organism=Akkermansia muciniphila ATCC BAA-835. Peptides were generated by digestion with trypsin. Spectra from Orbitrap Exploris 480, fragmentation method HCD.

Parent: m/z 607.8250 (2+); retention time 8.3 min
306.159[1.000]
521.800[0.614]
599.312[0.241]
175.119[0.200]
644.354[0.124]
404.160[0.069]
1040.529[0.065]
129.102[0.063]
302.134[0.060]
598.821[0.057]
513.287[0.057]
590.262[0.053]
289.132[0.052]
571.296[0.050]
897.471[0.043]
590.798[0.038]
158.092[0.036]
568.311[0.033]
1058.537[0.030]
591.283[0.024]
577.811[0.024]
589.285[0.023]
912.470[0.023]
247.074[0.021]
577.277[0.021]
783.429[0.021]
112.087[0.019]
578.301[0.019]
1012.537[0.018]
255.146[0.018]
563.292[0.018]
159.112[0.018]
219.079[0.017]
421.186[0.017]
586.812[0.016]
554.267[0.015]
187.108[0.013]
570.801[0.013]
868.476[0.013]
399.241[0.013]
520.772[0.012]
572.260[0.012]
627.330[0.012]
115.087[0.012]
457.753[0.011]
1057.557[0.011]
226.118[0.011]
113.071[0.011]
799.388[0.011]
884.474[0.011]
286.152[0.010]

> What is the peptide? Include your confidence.
GDKNRPMLQR
Match probability: 99%

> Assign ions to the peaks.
{"R-NH3 immonium": 112.087, "y1-NH3": 158.092, "y1": 175.119, "b5 2+": 286.152, "y7 2+": 457.753, "y8-NH3 2+": 513.287, "b9 2+": 520.772, "y8 2+": 521.800, "b5-NH3": 554.267, "y9-NH3 2+": 570.801, "b5": 571.296, "p-H2O 2+": 598.821, "p-NH3 2+": 599.312, "y5-NH3": 627.330, "y5": 644.354, "y6-NH3": 783.429, "b7": 799.388, "a8": 884.474, "y7-NH3": 897.471, "b8": 912.470, "a9": 1012.537, "b9": 1040.529}